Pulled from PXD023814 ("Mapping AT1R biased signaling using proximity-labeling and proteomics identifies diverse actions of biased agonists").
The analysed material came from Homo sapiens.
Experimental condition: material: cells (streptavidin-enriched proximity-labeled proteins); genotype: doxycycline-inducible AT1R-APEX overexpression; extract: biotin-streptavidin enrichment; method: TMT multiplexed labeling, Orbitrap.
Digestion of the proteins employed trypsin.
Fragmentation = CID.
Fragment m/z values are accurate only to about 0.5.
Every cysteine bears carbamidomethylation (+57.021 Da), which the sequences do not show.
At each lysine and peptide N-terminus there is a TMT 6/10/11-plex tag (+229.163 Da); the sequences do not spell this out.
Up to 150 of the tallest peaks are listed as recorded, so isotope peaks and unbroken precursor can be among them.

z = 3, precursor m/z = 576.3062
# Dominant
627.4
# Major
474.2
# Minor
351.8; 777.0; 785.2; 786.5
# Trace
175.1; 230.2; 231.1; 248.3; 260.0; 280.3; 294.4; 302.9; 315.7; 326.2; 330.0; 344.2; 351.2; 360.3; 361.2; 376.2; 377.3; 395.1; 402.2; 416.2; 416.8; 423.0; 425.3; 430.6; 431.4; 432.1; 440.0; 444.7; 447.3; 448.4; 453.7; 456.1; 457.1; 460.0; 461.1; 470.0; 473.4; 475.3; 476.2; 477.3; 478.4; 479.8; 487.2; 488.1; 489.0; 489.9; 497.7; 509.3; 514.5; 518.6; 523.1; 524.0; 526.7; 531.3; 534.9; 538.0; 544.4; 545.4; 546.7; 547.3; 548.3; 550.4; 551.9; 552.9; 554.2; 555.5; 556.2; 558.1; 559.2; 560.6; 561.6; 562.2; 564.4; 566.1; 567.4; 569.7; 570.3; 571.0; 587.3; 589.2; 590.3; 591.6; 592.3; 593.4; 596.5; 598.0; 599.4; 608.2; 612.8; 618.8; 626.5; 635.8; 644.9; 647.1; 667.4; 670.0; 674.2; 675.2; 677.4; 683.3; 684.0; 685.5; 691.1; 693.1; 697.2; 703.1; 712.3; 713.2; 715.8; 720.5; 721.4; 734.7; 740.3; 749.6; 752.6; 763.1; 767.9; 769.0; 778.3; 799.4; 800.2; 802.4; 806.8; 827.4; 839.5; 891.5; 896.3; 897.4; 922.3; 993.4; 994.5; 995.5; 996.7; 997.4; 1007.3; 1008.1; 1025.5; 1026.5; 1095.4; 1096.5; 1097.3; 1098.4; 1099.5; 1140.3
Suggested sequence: KDEGSYDLGER (prob. 99%)
Modifications: only the fixed ones
Chemical formula: C68[13C]8H121N17[15N]2O26
Calculated mass: 1725.8939 Da
Cleavages seen: 6 of 10
From protein: Syndecan-2 (SDC2, P34741)
Taxon: Homo sapiens
Observed mass: 1725.897 Da
Order taken from the database: K1-D2, G4-D7
Annotated peaks: 351.8 is b(2)++; 416.2 is b(3)++; 474.2 is y(4)+; 475.3 is y(4)+ M+1; 627.4 is b(7)++; 684.0 is b(8)++; 712.3 is b(9)++; 777.0 is b(10)++; 1025.5 is y(9)+; 1026.5 is y(9)+ M+1